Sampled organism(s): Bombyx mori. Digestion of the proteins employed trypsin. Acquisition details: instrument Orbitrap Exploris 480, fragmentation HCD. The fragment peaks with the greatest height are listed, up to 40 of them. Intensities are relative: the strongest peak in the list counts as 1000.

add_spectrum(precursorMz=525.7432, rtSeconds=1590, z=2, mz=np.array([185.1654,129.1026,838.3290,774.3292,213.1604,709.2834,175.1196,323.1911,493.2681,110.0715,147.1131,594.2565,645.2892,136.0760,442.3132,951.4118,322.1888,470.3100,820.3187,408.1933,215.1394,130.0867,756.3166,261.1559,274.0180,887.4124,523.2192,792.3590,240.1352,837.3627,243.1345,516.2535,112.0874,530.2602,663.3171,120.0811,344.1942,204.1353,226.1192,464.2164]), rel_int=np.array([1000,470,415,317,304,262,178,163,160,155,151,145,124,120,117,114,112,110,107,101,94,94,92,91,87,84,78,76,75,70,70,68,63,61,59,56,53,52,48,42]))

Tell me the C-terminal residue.
It is lysine (K).

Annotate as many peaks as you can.
mz,ion
147.1131,y1 +K
261.1559,y2 +N
408.1933,y3 +M[+15.9949]
523.2192,y4 +D
594.2565,y5 +A
709.2834,y6 +D
838.3290,y7 +E
951.4118,y8 +L
213.1604,b2 +VL
129.1026,y1-H2O
130.0867,y1-NH3
344.1942,y3-CH4SO
530.2602,y5-CH4SO
645.2892,y6-CH4SO
774.3292,y7-CH4SO
820.3187,y7-H2O
887.4124,y8-CH4SO
185.1654,a2
215.1394,internal LE-CO
243.1345,internal LE

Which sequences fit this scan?
VLEDADM[+15.9949]NK, confident, 99%

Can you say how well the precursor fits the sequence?
The calculated value is m/z 525.7422, and the resulting error is +1.8 ppm.